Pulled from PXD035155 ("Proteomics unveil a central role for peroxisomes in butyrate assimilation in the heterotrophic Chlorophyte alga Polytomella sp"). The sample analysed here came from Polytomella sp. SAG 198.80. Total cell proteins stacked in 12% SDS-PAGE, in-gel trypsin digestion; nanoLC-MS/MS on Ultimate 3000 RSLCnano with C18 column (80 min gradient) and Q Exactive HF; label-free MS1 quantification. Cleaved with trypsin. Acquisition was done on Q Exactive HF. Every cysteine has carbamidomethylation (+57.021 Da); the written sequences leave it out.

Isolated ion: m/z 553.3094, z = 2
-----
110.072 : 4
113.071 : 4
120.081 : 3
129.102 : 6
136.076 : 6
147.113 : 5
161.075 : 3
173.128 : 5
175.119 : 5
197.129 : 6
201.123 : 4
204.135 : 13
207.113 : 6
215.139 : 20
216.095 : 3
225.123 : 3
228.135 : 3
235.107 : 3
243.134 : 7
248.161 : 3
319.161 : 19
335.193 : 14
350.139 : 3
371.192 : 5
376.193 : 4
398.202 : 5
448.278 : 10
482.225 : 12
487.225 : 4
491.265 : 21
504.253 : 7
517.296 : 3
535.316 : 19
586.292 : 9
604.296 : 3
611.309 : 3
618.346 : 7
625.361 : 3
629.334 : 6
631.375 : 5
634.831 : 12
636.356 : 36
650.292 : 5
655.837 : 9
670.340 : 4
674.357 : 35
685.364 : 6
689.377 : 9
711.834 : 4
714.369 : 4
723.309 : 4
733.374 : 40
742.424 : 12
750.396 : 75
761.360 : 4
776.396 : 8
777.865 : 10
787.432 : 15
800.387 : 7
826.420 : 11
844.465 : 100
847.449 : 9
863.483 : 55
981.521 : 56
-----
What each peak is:
147.11: y1
248.16: y2
335.19: y3
448.28: y4
636.36: y6
750.40: y7
863.48: y8
243.13: b2
129.10: y1-H2O
517.30: y5-H2O
618.35: y6-H2O
733.37: y7-NH3
225.12: b2-H2O
215.14: a2
Proposed sequence: ELLNTSLSTK (0.99)
PTMs: none
Monoisotopic mass: 1104.6027 Da
Explained intensity: 35%
Backbone bonds with an ion: 7 of 9
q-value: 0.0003
Precursor neutral mass: 1104.604 Da
Residues the ladder does not order: E1-L2, T5-S6